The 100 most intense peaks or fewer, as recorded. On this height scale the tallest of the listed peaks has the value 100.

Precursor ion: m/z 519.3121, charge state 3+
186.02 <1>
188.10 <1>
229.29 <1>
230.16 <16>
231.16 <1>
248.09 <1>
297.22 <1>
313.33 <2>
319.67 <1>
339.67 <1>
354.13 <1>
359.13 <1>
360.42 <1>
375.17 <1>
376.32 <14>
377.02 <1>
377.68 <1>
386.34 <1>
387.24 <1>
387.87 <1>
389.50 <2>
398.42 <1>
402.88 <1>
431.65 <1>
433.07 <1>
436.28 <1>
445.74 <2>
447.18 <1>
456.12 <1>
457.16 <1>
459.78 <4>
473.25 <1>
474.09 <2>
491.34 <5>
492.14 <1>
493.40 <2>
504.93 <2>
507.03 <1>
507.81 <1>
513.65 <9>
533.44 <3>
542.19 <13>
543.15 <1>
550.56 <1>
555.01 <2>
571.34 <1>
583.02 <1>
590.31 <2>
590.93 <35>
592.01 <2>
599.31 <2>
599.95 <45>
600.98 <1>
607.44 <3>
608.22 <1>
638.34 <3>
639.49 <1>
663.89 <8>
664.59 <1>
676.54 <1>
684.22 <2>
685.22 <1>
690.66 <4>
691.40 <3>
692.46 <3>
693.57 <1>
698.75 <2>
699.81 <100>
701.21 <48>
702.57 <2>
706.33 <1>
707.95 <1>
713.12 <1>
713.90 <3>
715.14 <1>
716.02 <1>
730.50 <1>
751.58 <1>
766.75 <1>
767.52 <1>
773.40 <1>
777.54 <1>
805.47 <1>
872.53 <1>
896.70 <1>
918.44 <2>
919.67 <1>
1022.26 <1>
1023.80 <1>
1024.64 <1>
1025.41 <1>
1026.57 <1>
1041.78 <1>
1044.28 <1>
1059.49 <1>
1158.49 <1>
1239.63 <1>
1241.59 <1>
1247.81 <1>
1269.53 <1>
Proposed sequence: no reliable match
Observed mass: 1554.914 Da

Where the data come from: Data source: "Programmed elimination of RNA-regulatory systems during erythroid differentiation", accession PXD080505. Organisms in this study: Homo sapiens and Mus musculus. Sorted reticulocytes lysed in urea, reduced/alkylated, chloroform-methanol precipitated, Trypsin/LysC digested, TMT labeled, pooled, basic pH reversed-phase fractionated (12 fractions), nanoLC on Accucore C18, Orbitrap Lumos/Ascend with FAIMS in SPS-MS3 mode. Sample conditions: material: sorted blood reticulocytes; method: TMT multiplexed, SPS-MS3 with FAIMS; fraction: BPRP fraction 08. The peptides result from digestion with trypsin. Fragmentation | CID. The fragment scans are low resolution (about ±0.5 m/z).